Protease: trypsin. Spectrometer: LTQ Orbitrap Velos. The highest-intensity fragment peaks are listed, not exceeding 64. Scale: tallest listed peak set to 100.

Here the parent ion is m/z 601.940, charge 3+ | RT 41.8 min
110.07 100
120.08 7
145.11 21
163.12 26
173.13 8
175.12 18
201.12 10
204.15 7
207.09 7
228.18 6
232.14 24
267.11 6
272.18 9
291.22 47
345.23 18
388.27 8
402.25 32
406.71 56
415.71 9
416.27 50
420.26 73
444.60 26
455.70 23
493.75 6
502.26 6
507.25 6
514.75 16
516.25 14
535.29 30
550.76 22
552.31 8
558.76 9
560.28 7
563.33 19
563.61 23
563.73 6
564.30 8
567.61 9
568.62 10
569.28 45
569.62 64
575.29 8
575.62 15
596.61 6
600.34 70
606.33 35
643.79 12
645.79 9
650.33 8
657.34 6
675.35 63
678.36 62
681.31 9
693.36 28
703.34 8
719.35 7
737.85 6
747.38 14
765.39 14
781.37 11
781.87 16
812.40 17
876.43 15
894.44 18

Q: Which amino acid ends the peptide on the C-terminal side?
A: It is lysine (K).

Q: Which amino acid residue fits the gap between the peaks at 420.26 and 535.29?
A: The gap comes to 115.03. The residue that fits is aspartate (D), residue mass 115.03.

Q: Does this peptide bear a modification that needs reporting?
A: Yes, this peptide has an iTRAQ 4-plex tag on the N-terminus, phosphorylation on S9 and an iTRAQ 4-plex tag on K13.

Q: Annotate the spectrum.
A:
110.07,H immonium
120.08,F immonium
145.11,tag ion
204.15,a_1
232.14,b_1
267.11,int. EH
291.22,y_1
345.23,b_2
388.27,a_3
402.25,y_2-H2O
406.71,y_6-H3PO4(2+)
416.27,b_3
420.26,y_2
455.70,y_6(2+)
507.25,b_8-H2O(2+)
514.75,y_8-H3PO4(2+)
516.25,b_8(2+)
535.29,y_3
550.76,b_9-H3PO4(2+)
563.33,b_4
563.73,y_8(2+)
569.28,p-H3PO4(3+)
569.62,p-H3PO4(3+) isotope
606.33,y_4
643.79,b_11-H3PO4(2+)
645.79,y_10-H3PO4(2+)
675.35,y_5-H3PO4
678.36,b_5
681.31,y_11-H3PO4(2+)
737.85,y_12-H3PO4(2+)
747.38,b_6-H2O
765.39,b_6
812.40,y_6-H3PO4
876.43,b_7-H2O
894.44,b_7

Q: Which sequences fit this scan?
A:
1) [+144.1021]-SLAFDSEHS[+79.9663]ADEK[+144.1021] [99%]

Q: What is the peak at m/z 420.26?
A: Identity of m/z 420.26: y_2 - the last 2 residues (EK), charge 1+.

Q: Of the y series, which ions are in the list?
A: y1, y2, y3, y4, y6 and y8.

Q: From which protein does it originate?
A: Histone-lysine N-methyltransferase, H3 lysine-36 specific (NSD1, Q96L73), residues 478 to 490.